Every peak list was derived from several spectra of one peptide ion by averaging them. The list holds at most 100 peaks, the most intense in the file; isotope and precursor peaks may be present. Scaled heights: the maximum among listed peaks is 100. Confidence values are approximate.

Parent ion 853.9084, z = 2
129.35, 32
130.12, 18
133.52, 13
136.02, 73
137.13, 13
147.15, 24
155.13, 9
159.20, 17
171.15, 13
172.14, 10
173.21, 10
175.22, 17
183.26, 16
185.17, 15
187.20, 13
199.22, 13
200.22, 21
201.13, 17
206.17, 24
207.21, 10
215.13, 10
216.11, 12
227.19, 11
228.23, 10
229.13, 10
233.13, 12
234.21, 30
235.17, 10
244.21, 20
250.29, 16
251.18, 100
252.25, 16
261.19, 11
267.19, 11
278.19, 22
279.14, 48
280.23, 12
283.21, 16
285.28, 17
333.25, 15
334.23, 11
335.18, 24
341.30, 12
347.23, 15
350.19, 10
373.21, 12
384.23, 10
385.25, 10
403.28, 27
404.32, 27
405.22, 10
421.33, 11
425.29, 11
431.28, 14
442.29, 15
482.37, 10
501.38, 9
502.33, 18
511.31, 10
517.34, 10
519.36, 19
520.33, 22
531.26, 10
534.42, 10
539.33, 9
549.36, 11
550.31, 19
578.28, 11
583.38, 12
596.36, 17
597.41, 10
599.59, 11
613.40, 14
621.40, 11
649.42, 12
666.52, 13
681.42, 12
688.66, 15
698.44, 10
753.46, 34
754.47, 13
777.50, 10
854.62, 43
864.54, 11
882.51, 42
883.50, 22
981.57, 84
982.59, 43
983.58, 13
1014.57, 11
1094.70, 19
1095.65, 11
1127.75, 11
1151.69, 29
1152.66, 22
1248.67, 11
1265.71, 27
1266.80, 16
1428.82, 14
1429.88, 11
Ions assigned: 147.15 -> y1 +K, 234.21 -> y2 +S, 333.25 -> y3 +V, 404.32 -> y4 +A, 519.36 -> y5 +D, 666.52 -> y6 +F, 753.46 -> y7 +S, 882.51 -> y8 +E, 981.57 -> y9 +V, 1094.70 -> y10 +I, 1151.69 -> y11 +G, 1265.71 -> y12 +N, 1428.82 -> y13 +Y, 279.14 -> b2 +MF, 442.29 -> b3 +Y, 613.40 -> b5 +NG, 501.38 -> y5-H2O, 502.33 -> y5-NH3, 649.42 -> y6-NH3, 1248.67 -> y12-NH3, 261.19 -> b2-H2O, 596.36 -> b5-NH3, 251.18 -> a2, 698.44 -> a6, 136.02 -> immonium Y, 405.22 -> y4 M+1, 754.47 -> y7 M+1, 883.50 -> y8 M+1, 982.59 -> y9 M+1, 1095.65 -> y10 M+1, 1152.66 -> y11 M+1, 1266.80 -> y12 M+1, 1429.88 -> y13 M+1
Best candidate: MFYNGIVESFDAVSK (prob. 0.99)
PTMs: none | Formula: C78H115N17O24S | Order not fixed by the main ion series: M1-F2

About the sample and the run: The sample was prepared from Zea mays. Fragmentation | HCD. Expect fragment mass errors of up to 0.5 m/z.